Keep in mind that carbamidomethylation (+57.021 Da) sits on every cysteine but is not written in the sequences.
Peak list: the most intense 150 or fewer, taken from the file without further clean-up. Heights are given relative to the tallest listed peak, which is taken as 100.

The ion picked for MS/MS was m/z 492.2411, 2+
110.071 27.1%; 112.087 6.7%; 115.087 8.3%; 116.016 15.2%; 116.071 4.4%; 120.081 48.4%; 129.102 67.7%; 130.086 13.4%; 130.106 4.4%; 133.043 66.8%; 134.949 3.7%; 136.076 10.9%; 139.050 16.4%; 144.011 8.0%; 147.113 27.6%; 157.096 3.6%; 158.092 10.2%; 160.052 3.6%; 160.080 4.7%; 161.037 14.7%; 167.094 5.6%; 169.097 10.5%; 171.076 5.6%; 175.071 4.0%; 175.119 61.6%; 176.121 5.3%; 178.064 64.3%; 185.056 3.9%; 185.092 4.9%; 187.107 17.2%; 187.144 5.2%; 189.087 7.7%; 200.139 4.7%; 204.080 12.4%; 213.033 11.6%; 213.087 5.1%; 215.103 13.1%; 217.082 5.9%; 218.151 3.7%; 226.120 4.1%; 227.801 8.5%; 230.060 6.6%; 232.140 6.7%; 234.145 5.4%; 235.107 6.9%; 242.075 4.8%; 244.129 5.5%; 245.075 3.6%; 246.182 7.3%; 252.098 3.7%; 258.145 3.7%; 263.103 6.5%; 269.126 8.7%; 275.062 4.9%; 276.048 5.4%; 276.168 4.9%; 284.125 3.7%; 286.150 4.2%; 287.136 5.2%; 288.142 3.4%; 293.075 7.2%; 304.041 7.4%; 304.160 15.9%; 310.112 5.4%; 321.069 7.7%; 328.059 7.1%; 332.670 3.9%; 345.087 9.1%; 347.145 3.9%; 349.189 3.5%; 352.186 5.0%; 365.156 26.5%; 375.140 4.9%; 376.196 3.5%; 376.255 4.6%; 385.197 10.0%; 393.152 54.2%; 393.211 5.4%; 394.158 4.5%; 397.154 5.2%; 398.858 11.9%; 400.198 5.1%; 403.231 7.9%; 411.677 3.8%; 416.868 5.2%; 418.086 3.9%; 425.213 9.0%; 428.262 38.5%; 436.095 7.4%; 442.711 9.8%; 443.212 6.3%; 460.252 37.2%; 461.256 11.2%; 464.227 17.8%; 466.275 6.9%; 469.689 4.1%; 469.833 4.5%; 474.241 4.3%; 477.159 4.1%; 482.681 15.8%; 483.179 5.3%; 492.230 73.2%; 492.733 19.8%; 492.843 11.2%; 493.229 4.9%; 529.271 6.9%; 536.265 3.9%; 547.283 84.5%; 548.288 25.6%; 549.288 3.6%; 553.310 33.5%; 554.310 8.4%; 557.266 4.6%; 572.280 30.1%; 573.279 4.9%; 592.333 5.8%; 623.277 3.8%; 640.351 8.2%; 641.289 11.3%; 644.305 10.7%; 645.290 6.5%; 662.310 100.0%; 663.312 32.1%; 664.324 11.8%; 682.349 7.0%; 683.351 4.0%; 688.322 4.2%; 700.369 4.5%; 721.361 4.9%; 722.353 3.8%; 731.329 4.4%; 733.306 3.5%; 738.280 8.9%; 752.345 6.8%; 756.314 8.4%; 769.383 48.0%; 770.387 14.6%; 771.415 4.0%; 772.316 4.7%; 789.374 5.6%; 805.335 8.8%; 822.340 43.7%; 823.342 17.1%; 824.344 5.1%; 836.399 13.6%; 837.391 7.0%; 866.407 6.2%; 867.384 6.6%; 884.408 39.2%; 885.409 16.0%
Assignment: VDSESYRK
Confidence: very strong
Molecular formula: C41H66N12O16
Monoisotopic mass: 982.4720 Da
Error: -4.4 ppm
Intensity explained: 20%
Species: Mus musculus
Peak assignments: 112.087 [Imm-R-NH3], 129.102 [y1-H2O], 130.086 [y1-NH3], 130.106 [y1-H2O isotope], 136.076 [Imm-Y], 147.113 [y1], 187.107 [a2], 215.103 [b2], 284.125 [b3-H2O], 332.670 [y5-H2O++], 376.196 [y6-H2O++], 385.197 [y6++], 442.711 [y7++], 443.212 [y7++ isotope], 466.275 [y3], 553.310 [y4], 554.310 [y4 isotope], 682.349 [y5], 683.351 [y5 isotope], 752.345 [y6-NH3], 769.383 [y6], 770.387 [y6 isotope], 866.407 [y7-H2O], 867.384 [y7-NH3], 884.408 [y7], 885.409 [y7 isotope]
Likely co-fragmented peptide: CCDSGVER, charge 2, m/z 491.69; its peaks: 175.119 [y1], 304.160 [y2], 321.069 [b2], 403.231 [y3], 436.095 [b3], 460.252 [y4], 547.283 [y5], 662.310 [y6], 822.340 [y7]

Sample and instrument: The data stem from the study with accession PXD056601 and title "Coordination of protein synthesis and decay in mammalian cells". Derived from Mus musculus. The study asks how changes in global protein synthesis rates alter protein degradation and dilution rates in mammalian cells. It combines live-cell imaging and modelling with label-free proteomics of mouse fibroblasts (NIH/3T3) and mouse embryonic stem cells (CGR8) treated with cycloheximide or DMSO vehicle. Enzyme used for proteolysis: trypsin. Data were collected with HCD fragmentation on Orbitrap Exploris 480.